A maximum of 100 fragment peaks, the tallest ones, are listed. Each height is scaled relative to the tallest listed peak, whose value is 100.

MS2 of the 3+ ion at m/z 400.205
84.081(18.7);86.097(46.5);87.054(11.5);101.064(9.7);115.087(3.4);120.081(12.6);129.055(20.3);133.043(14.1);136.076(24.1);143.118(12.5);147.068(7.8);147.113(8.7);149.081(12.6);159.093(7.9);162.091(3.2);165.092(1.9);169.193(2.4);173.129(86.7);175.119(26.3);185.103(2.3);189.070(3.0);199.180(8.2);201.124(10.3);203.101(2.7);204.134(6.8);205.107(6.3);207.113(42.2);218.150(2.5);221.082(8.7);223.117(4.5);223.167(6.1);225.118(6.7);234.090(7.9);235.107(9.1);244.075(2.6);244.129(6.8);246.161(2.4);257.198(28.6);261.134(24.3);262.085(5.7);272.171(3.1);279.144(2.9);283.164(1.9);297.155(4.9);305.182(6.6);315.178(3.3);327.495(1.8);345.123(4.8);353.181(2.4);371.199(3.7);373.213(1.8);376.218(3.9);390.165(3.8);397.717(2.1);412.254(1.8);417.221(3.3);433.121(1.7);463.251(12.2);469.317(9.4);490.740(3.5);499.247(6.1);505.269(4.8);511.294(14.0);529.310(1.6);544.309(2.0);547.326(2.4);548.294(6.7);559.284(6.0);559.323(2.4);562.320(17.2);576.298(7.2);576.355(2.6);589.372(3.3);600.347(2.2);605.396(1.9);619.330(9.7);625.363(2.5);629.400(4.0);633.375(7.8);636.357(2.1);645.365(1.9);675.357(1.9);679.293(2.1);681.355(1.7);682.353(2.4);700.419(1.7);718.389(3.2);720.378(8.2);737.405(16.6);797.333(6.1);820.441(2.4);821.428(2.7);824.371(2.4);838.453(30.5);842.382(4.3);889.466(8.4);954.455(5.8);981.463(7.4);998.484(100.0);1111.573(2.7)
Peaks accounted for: 86.097: immonium L/I, 133.043: immonium C(cam), 136.076: immonium Y, 173.129: a2, 175.119: y1, 201.124: b2, 203.101: internal TT, 234.090: internal C[Carbamidomethyl]T-CO, 244.075: internal C[Carbamidomethyl]T-H2O, 244.129: internal TAA, 262.085: internal C[Carbamidomethyl]T, 283.164: y4²⁺, 490.740: y8-H2O²⁺, 548.294: y4-NH3, 619.330: y5-NH3, 636.357: y5, 720.378: y6-NH3, 737.405: y6, 820.441: y7-H2O, 821.428: y7-NH3, 838.453: y7, 981.463: y8-NH3, 998.484: y8, 1111.573: y9
Possible peptides:
1) SLC[Carbamidomethyl]TTAAYRR | confident
Modified residues: carbamidomethylation on C3
Formula: C49H83N17O16S
Monoisotopic mass: 1197.5924 Da
Explained intensity: 46%
Order taken from the database: A7-R9
Likely interfering peptide: SFVSATGK/2 at m/z 398.71, with 147.113: y1, 204.134: y2, 235.107: b2, 305.182: y3, 376.218: y4, 463.251: y5, 562.320: y6

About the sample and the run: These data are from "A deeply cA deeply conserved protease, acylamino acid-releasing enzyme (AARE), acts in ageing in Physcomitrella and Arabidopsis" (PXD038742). The study examines the role of acylamino acid-releasing enzymes (AARE), proteases acting on oxidized proteins, in plant ageing in the moss Physcomitrella and in Arabidopsis. Proteomics here covers immunoprecipitations of Citrine-tagged PpAARE isoforms from Physcomitrella protonema to identify the tagged protein and its interaction partners, including other AARE isoforms. Experimental condition: organism: Physcomitrella patens. Proteins were digested with trypsin. Tandem mass spectra were obtained on Q Exactive.